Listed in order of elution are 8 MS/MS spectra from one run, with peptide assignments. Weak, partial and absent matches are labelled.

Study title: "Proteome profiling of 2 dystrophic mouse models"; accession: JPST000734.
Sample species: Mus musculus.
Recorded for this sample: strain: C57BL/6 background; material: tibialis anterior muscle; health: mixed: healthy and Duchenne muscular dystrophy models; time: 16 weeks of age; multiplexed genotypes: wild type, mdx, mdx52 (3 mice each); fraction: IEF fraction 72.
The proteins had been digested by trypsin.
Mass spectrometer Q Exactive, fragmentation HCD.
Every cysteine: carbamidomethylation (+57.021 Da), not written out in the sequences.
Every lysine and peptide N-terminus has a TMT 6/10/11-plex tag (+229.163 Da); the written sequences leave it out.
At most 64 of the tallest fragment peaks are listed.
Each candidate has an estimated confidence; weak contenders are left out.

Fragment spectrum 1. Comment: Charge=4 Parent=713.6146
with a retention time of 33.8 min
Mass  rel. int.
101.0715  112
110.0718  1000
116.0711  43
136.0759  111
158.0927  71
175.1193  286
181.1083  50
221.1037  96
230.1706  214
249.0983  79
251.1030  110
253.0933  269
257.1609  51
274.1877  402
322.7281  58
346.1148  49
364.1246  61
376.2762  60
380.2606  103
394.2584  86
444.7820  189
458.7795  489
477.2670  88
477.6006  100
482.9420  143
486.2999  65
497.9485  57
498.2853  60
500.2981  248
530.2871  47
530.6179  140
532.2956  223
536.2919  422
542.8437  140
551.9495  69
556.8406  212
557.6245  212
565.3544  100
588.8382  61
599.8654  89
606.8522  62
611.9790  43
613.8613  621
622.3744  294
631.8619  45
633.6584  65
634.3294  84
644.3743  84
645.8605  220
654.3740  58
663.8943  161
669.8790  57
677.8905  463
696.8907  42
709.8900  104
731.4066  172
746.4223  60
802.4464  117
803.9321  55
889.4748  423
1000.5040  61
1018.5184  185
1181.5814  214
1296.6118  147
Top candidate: GKE(+14.02)EM(+15.99)LNQHDYESASLQEVR (prob. 80%); or GKEE(+14.02)M(+15.99)LNQHDYESASLQEVR (prob. 10%)
From protein: Alpha-actinin-3 (Actn3, O88990)
What each peak is (best match): 101.0715: imm(Q), 110.0718: imm(H), 136.0759: imm(Y), 158.0927: y1-NH3, 175.1193: y1, 230.1706: intact tag, 253.0933: HD internal, 257.1609: y2-NH3, 274.1877: y2, 322.7281: b2++, 394.2584: b3++, 458.7795: b4++, 532.2956: b5++, 557.6245: b10+++, 588.8382: b6++, 611.9790: b11+++, 644.3743: y5, 645.8605: b7++, 709.8900: b8++, 731.4066: y6, 802.4464: y7, 889.4748: y8, 1000.5040: y9-H2O, 1018.5184: y9, 1181.5814: y10, 1296.6118: y11

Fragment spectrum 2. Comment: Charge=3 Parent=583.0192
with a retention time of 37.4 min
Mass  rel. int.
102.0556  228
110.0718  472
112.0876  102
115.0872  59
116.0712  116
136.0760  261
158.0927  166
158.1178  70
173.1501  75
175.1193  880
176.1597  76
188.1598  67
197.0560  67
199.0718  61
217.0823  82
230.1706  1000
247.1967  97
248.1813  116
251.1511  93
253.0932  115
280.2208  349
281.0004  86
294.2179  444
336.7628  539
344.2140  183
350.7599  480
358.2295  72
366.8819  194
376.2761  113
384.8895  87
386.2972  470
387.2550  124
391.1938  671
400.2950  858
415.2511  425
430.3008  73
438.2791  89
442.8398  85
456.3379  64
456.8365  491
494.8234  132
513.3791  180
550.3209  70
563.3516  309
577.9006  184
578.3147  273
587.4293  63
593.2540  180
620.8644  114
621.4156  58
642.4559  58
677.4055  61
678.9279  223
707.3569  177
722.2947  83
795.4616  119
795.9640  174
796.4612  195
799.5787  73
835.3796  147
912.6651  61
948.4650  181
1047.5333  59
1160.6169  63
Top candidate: KLVIIESDSER (prob. 75%)
What each peak is: 102.0556: imm(E), 112.0876: imm(R-NH3), 158.0927: y1-NH3, 175.1193: y1, 199.0718: ES-H2O internal, 217.0823: ES internal, 230.1706: intact tag, 294.2179: b1++, 350.7599: b2++, 391.1938: y3, 400.2950: b3++, 456.8365: b4++, 513.3791: b5++, 577.9006: b6++, 587.4293: b1, 593.2540: y5, 621.4156: b7++, 678.9279: b8++, 722.2947: y6, 799.5787: b3, 835.3796: y7, 912.6651: b4, 948.4650: y8, 1047.5333: y9, 1160.6169: y10

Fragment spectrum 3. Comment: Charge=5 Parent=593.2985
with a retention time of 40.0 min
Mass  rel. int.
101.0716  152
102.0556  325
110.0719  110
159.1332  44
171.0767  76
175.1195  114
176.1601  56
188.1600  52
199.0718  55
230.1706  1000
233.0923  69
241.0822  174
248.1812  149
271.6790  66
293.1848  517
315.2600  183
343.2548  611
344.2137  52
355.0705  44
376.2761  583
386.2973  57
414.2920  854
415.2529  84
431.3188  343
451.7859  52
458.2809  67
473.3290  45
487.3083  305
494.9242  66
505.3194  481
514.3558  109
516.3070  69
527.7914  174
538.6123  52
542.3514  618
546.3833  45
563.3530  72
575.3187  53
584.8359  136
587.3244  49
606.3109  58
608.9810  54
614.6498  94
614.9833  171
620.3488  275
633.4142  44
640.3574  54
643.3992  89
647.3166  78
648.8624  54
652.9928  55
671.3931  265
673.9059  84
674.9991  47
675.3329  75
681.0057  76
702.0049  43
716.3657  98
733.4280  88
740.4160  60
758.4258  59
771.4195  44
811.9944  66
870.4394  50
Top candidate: LAQESTM(+15.99)DVENDKQQLDEK with a calcium ion in place of two protons (+37.947 Da); the site is not settled (prob. 90%)
From protein: Myosin-1 (Myh1, Q5SX40)
What each peak is: 101.0716: imm(Q), 102.0556: imm(E), 230.1706: intact tag, 315.2600: a1, 343.2548: b1, 376.2761: y1, 386.2973: a2, 414.2920: b2, 487.3083: y2-H2O, 505.3194: y2, 514.3558: a3, 538.6123: y9+++, 542.3514: b3, 614.6498: y11+++, 614.9833: y11+++ M+1, 620.3488: y3, 643.3992: a4, 652.9928: y12+++, 671.3931: b4, 673.9059: y7++, 702.0049: y13+++, 733.4280: y4, 740.4160: b5-H2O, 758.4258: b5

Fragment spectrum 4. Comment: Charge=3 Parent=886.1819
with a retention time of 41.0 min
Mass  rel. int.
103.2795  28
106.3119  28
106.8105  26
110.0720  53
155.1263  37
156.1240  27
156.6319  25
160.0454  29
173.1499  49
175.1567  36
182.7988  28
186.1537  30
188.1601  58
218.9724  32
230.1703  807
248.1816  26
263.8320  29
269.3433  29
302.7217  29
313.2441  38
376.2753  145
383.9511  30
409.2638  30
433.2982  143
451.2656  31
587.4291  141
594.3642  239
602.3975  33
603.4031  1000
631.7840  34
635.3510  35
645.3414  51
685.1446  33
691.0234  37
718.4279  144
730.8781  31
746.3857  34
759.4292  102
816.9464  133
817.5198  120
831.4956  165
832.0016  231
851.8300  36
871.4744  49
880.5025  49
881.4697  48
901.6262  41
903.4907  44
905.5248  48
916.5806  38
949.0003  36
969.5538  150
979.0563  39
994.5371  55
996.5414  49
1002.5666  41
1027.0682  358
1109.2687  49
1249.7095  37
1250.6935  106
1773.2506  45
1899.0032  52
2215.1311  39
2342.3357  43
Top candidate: KTEVLCKDFEDGIGK at M+1 (prob. 99%)
PTMs: only the fixed ones
Theoretical neutral mass: 2654.5125 Da
Share of listed intensity explained: 60%
From protein: Carnitine O-palmitoyltransferase 2, mitochondrial (Cpt2, Q3UDA8)
What each peak is: 230.1703: intact tag, 376.2753: y1, 409.2638: b3++, 433.2982: y2, 587.4291: b1, 603.4031: y4, 718.4279: y5, 817.5198: b3, 831.4956: b8++, 832.0016: b8++ M+1, 916.5806: b4, 969.5538: b10++, 994.5371: y7, 1027.0682: b11++

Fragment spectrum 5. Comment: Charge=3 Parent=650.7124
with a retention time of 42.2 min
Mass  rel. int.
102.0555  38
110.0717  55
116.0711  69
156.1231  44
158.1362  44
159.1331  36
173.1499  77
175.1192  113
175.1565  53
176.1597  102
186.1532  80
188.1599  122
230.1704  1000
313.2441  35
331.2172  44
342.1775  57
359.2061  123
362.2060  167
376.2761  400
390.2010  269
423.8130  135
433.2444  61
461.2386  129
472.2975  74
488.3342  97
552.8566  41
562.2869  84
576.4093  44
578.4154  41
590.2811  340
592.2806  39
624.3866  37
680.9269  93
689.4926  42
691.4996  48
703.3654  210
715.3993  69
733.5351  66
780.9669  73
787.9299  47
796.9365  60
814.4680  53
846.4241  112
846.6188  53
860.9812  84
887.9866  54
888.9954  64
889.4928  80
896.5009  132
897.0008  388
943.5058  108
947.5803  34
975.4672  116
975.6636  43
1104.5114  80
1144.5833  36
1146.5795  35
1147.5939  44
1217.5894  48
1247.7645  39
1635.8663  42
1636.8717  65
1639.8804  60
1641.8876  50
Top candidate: LEQCNTELKK (prob. 25%); or GGSSEQAEEIKK (prob. 20%)
What each peak is (best match): 102.0555: imm(E), 230.1704: intact tag, 376.2761: y1, 423.8130: y3++, 472.2975: b2, 488.3342: y4++, 733.5351: y2, 787.9299: b9++, 846.6188: y3, 975.6636: y4, 1104.5114: b7

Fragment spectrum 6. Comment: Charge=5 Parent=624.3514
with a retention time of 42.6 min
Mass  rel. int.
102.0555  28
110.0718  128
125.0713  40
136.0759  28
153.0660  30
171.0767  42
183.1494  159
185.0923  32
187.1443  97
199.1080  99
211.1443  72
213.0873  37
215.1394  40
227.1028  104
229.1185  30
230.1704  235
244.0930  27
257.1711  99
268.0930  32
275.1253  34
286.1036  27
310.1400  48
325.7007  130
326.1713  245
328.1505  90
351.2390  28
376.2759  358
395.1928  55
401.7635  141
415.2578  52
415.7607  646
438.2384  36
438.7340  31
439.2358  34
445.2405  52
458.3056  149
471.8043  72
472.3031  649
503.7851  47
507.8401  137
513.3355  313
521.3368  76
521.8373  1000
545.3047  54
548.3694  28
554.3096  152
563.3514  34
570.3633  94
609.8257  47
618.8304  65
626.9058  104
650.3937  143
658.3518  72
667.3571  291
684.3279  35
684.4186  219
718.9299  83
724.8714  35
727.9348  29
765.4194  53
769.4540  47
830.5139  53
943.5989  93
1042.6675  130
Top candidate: KNEIVPIDSTLDPETLQDHHK at M+1 (prob. 99%)
PTMs: only the fixed ones
Theoretical neutral mass: 3115.7122 Da
Share of listed intensity explained: 87%
From protein: Nesprin-1 (Syne1, Q6ZWR6)
What each peak is: 102.0555: imm(E), 110.0718: imm(H), 183.1494: PI-CO internal, 185.0923: DP-CO internal, 187.1443: TL-CO internal, 199.1080: PE-CO internal, 211.1443: PI internal, 213.0873: DP internal, 215.1394: TL internal, 227.1028: PE internal, 229.1185: ID internal, 230.1704: intact tag, 244.0930: NE internal, 257.1711: y2++, 275.1253: HH internal, 310.1400: PET-H2O internal, 325.7007: y3++, 326.1713: PID internal, 328.1505: PET internal, 351.2390: b2++, 376.2759: y1, 415.7607: b3++, 438.2384: y5-H2O++, 438.7340: y5-NH3++, 439.2358: y5-NH3++ M+1, 445.2405: y9+++, 472.3031: b4++, 503.7851: y6++, 513.3355: y2, 521.8373: b5++, 545.3047: y7-H2O++, 554.3096: y7++, 570.3633: b6++, 609.8257: y8-H2O++, 618.8304: y8++, 626.9058: b7++, 650.3937: y3, 658.3518: y9-H2O++, 667.3571: y9++, 684.4186: b8++, 718.9299: b9-H2O++, 724.8714: y10++, 727.9348: b9++, 765.4194: y4, 769.4540: b10-H2O++, 830.5139: b3, 943.5989: b4, 1042.6675: b5

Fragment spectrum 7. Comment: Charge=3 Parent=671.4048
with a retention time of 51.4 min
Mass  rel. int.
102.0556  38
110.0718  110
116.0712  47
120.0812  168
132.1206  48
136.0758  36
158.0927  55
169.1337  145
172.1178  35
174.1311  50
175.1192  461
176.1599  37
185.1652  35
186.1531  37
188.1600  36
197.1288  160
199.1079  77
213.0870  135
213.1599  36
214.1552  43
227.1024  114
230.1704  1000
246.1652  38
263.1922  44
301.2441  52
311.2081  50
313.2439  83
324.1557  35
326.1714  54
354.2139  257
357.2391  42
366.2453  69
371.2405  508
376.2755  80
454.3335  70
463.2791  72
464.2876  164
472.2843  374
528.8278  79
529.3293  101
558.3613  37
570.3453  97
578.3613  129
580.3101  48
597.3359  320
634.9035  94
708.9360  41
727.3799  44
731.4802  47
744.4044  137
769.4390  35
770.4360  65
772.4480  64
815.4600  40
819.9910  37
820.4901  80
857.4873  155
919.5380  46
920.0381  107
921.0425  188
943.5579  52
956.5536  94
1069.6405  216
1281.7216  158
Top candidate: no peptide assigned

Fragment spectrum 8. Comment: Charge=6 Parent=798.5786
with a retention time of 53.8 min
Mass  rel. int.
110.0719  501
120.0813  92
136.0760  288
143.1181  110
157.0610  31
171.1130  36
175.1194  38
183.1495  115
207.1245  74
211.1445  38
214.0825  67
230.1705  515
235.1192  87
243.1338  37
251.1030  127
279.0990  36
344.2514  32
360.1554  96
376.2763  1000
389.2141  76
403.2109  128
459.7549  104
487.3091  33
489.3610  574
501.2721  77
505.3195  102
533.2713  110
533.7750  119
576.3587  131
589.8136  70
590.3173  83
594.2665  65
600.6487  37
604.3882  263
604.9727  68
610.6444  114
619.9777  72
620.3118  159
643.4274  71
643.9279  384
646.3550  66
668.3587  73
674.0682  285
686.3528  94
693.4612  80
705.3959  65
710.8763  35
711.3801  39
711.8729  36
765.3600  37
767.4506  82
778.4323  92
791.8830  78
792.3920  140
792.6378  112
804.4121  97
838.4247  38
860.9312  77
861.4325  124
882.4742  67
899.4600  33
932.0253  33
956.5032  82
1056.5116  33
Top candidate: HTAEHLM(+15.99)LLEADNHVVNCLQPHPFDPILASSGIDYDIK at M+2 (prob. 85%)
PTMs: oxidation on M7
Theoretical neutral mass: 4783.4144 Da
Share of listed intensity explained: 68%
From protein: DDB1- and CUL4-associated factor 6 (Dcaf6, Q9DC22)
What each peak is: 110.0719: imm(H), 120.0813: imm(F), 136.0760: imm(Y), 143.1181: GI-CO internal, 171.1130: GI internal, 183.1495: PI-CO internal, 207.1245: PH-CO internal, 211.1445: PI internal, 230.1705: intact tag, 235.1192: PH internal, 243.1338: LE internal, 251.1030: DY-CO internal, 279.0990: DY internal, 360.1554: PFD internal, 376.2763: y1, 403.2109: b5++, 459.7549: b6++, 489.3610: y2, 533.2713: b7++, 533.7750: b7++ M+1, 589.8136: b8++, 590.3173: b8++ M+1, 594.2665: PHPFD internal, 604.3882: y3, 619.9777: b14+++, 620.3118: b14+++ M+1, 646.3550: b9++, 668.3587: b4, 710.8763: b10++, 711.3801: b10++ M+1, 767.4506: y4, 860.9312: b13++, 861.4325: b13++ M+1, 882.4742: y5